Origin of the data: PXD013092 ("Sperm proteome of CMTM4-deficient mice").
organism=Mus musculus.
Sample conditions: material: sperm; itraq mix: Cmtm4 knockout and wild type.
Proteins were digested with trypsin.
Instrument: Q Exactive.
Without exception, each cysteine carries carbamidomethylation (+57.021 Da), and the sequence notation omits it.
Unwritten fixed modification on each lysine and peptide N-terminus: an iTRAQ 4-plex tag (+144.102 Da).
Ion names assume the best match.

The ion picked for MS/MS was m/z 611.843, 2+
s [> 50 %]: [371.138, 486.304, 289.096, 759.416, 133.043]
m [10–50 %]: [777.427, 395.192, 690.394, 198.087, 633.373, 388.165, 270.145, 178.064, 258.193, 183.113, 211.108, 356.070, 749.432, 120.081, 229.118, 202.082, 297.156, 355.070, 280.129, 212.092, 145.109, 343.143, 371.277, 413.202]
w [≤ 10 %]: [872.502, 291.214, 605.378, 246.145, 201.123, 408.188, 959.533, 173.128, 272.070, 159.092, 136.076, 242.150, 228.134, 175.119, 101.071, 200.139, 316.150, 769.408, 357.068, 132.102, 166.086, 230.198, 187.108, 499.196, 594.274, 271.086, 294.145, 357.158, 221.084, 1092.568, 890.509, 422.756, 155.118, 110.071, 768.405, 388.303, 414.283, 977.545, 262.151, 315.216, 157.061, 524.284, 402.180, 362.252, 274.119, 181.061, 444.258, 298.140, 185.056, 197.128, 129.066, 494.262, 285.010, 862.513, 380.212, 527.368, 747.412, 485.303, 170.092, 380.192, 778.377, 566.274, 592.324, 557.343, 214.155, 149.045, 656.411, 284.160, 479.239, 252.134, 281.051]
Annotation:
132.102,y1 +L
246.145,y2 +N
258.193,b1 +L
371.277,b2 +L
486.304,b3 +D
633.373,b4 +F
690.394,b5 +G
777.427,b6 +S
890.509,b7 +L
977.545,b8 +S
228.134,y2-H2O
229.118,y2-NH3
316.150,y3-NH3
759.416,b6-H2O
872.502,b7-H2O
959.533,b8-H2O
230.198,a1
605.378,a4
749.432,a6
862.513,a7
120.081,imm. F
145.109,cleaved tag
Peptide matches:
- LLDFGSLSNL, probability 0.99
Molecular formula: C53[13C]3H91N12[15N]O17
Bond coverage: 9 of 9
Source protein: Small ribosomal subunit protein eS17 (Rps17, P63276)
Position in protein: 108-117
Organism: Mus musculus
Precursor neutral mass: 1221.671 Da
Termini: one end was not made by the enzyme
Order not shown by the fragments: none